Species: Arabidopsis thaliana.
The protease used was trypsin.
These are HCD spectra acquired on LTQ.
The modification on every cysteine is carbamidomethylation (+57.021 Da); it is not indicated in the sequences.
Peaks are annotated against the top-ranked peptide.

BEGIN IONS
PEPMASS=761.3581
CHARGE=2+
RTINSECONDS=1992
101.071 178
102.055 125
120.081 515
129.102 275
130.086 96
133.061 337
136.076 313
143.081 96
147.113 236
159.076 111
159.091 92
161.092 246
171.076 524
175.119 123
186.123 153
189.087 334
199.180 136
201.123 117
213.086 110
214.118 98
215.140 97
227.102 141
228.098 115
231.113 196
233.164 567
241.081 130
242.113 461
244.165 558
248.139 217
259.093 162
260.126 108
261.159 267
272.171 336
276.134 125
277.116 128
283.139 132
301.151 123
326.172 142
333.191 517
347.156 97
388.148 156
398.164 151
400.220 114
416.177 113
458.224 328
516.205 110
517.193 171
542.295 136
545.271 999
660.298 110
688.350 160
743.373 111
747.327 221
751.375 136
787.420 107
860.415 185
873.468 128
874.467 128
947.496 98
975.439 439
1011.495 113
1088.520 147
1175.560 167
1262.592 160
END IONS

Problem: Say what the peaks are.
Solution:
- 129.10: y(1)-H2O
- 130.09: y(1)-NH3
- 147.11: y(1)
- 159.09: W immonium
- 161.09: a(2)
- 171.08: b(2)-H2O
- 189.09: b(2)
- 242.11: b(3)-H2O
- 260.13: b(3)
- 333.19: y(2)
- 347.16: b(4)
- 416.18: b(5)-H2O
- 545.27: y(4)
- 660.30: y(5)
- 747.33: y(6)
- 860.42: y(7)
- 975.44: y(8)
- 1088.52: y(9)
- 1175.56: y(10)
- 1262.59: y(11)

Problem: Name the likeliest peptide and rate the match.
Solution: TSASSIDLSDPDWK (99%)

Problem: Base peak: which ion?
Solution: m/z 545.271 corresponds to y(4), i.e. the last 4 residues (PDWK), charge 1+.

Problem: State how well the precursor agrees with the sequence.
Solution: Expected m/z 761.3570; deviation +1.4 ppm.

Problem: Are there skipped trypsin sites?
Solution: Zero missed sites.

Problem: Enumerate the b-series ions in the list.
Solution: b2, b3 and b4.